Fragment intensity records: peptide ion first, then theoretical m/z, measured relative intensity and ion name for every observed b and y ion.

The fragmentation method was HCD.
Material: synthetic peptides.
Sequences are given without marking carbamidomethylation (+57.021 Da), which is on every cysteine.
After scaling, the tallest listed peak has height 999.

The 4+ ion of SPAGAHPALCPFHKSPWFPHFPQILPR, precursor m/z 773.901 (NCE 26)
175.119 102 y1
185.092 95 b2
256.129 37 b3
272.172 68 y2
313.151 43 b4
362.229 128 y6(2+)
384.188 92 b5
435.763 74 y7(2+)
498.340 43 y4
504.293 36 y8(2+)
521.247 233 b6
552.819 325 y9(2+)
672.319 65 b13(2+)
696.009 50 b19(3+)
723.451 999 y6
736.367 281 b14(2+)
741.695 219 b20(3+)
767.919 57 y12(2+)
779.883 62 b15(2+)
790.718 463 b21(3+)
802.421 98 b9
811.436 245 y13(2+)
858.119 270 y21(3+)
870.520 259 y7
875.483 205 y14(2+)
903.806 76 y22(3+)
927.485 87 y23(3+)
994.983 181 b18(2+)
1104.631 143 y9
1112.039 70 b20(2+)

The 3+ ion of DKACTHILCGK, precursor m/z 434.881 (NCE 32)
147.113 175 y1
204.134 426 y2
244.129 110 b2
295.670 21 y5(2+)
315.166 60 b3
357.155 187 b6(2+)
364.165 682 y3
364.200 172 y6(2+)
413.697 61 b7(2+)
414.723 234 y7(2+)
470.239 28 b8(2+)
475.197 22 b4
477.249 989 y4
494.739 458 y8(2+)
530.257 999 y9(2+)
550.255 12 b9(2+)
576.245 40 b5
590.333 584 y5
594.305 48 y10(2+)
713.304 234 b6
727.392 269 y6
826.388 35 b7
828.440 250 y7
939.472 12 b8
988.470 31 y8

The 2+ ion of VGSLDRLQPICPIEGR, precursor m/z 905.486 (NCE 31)
175.119 498 y1
232.140 678 y2
244.129 100 b3
571.320 169 y5
628.341 205 b6
669.869 999 y11(2+)
731.350 181 y6
741.425 144 b7
827.441 101 y14(2+)
844.435 223 y7
869.484 350 b8
941.487 838 y8
1069.546 240 y9
1079.621 143 b10
1182.630 194 y10
1239.651 339 b11
1449.788 108 b13
1578.831 205 b14
1653.874 79 y14

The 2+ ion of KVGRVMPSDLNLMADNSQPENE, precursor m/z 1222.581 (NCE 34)
148.060 18 y1
228.171 6 b2
262.103 241 y2
391.146 42 y3
441.293 39 b4
488.199 999 y4
540.362 36 b5
599.324 42 b11(2+)
616.257 28 y5
655.866 51 b12(2+)
671.402 168 b6
703.289 5 y6
721.386 19 b13(2+)
756.905 21 b14(2+)
768.455 12 b7
814.418 28 b15(2+)
817.332 9 y7
855.487 11 b8
871.440 18 b16(2+)
914.956 40 b17(2+)
970.514 215 b9
978.985 54 b18(2+)
1003.396 6 y9
1027.511 6 b19(2+)
1083.598 28 b10
1092.033 12 b20(2+)
1149.054 9 b21(2+)
1197.641 38 b11
1310.725 34 b12
1441.765 25 b13
1512.802 7 b14
1627.829 4 b15

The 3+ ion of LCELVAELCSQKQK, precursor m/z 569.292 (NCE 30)
147.113 999 y1
274.122 397 b2
275.171 260 y2
403.165 378 b3
446.239 84 y7(2+)
510.761 110 y8(2+)
546.279 382 y9(2+)
595.814 529 y10(2+)
615.317 95 b5
618.357 191 y5
652.356 420 y11(2+)
686.354 95 b6
716.877 888 y12(2+)
778.388 257 y6
796.892 758 y13(2+)
891.472 221 y7
1020.514 112 y8
1091.551 267 y9
1190.620 91 y10

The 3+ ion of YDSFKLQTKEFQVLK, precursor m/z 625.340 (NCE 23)
147.113 196 y1
260.197 97 y2
279.098 480 b2
359.265 31 y3
366.130 101 b3
441.721 18 b7(2+)
446.269 61 y7(2+)
487.324 20 y4
496.792 60 y8(2+)
556.293 63 b9(2+)
560.822 44 y9(2+)
617.364 135 y10(2+)
620.814 83 b10(2+)
634.392 77 y5
641.293 34 b5
681.411 144 y11(2+)
754.377 31 b6
754.945 169 y12(2+)
758.378 66 b12(2+)
763.435 169 y6
798.461 999 y13(2+)
807.912 144 b13(2+)
855.975 480 y14(2+)
864.454 154 b14(2+)
882.436 55 b7
891.530 34 y7
983.483 41 b8
992.578 36 y8

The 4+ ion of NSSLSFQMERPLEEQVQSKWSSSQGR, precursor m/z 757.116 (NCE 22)
175.119 9 y1
202.082 999 b2
232.140 8 y2
289.114 163 b3
384.191 317 y10(3+)
402.198 110 b4
404.191 13 y7(2+)
447.231 8 y4
468.238 10 y8(2+)
489.230 77 b5
511.754 16 y9(2+)
534.263 30 y5
575.784 22 y10(2+)
590.774 55 b10(2+)
615.974 35 y16(3+)
621.295 42 y6
636.299 17 b6
668.008 102 y17(3+)
689.347 31 y12(2+)
711.022 112 y18(3+)
740.364 21 b19(3+)
753.868 210 y13(2+)
754.703 209 y19(3+)
764.357 13 b7
797.389 229 y20(3+)
807.374 65 y7
818.390 31 y14(2+)
846.412 342 y21(3+)
875.422 974 y22(3+)
913.117 484 y23(3+)
923.458 108 y16(2+)
938.449 29 b16(2+)
942.128 907 y24(3+)
971.138 107 y25(3+)
1022.501 17 y9

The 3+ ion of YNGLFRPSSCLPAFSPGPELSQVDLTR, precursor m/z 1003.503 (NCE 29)
175.119 252 y1
389.251 136 y3
466.264 65 y8(2+)
504.278 91 y4
579.312 217 y10(2+)
591.772 86 b10(2+)
603.346 94 y5
607.822 84 y11(2+)
648.314 68 b11(2+)
656.349 952 y12(2+)
699.865 165 y13(2+)
731.405 118 y6
732.359 105 b13(2+)
751.389 99 b6
818.437 360 y7
848.441 99 b7
849.409 91 b15(2+)
857.444 99 y16(2+)
926.446 68 b17(2+)
931.521 207 y8
935.473 72 b8
1157.616 281 y10
1182.536 183 b10
1214.638 332 y11
1295.620 419 b11
1311.690 999 y12
1398.722 342 y13
1463.710 121 b13
1610.778 169 b14
1697.810 215 b15
1851.885 65 b17

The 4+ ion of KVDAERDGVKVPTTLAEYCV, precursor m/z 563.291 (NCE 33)
118.086 999 y1
228.171 82 b2
278.117 659 y2
343.198 78 b3
465.925 43 b13(3+)
485.751 56 b9(2+)
499.607 89 b14(3+)
537.302 201 b15(3+)
543.277 74 b5
549.799 79 b10(2+)
560.981 474 b16(3+)
599.333 151 b11(2+)
603.995 488 b17(3+)
658.349 83 b18(3+)
690.366 50 y12(2+)
698.383 104 b13(2+)
699.378 135 b6
748.907 87 b14(2+)
805.449 193 b15(2+)
840.968 271 b16(2+)
905.489 520 b17(2+)
970.495 91 b9
987.021 62 b18(2+)
1197.659 73 b11

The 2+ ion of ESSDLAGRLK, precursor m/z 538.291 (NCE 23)
147.113 168 y1
217.082 163 b2
260.197 65 y2
304.114 30 b3
329.224 186 y6(2+)
386.737 72 y7(2+)
408.696 37 b8(2+)
419.141 291 b4
430.253 534 y8(2+)
465.238 25 b9(2+)
473.319 610 y4
473.769 566 y9(2+)
532.225 154 b5
544.357 999 y5
603.262 93 b6
657.441 480 y6
772.468 179 y7
816.385 78 b8
859.500 291 y8
929.469 137 b9
946.532 30 y9

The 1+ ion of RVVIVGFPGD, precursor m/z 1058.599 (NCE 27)
288.119 357 y3
355.245 255 b3
468.329 202 b4
567.398 332 b5
591.277 120 y6
624.419 221 b6
771.488 999 b7
925.562 669 b9

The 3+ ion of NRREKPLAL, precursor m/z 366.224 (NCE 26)
132.102 317 y1
203.139 115 y2
214.130 8 b3(2+)
271.151 4 b2
278.651 17 b4(2+)
342.699 65 b5(2+)
391.225 29 b6(2+)
413.761 3 y7(2+)
427.252 18 b3
447.767 450 b7(2+)
483.286 999 b8(2+)
556.295 9 b4
684.390 5 b5
781.443 3 b6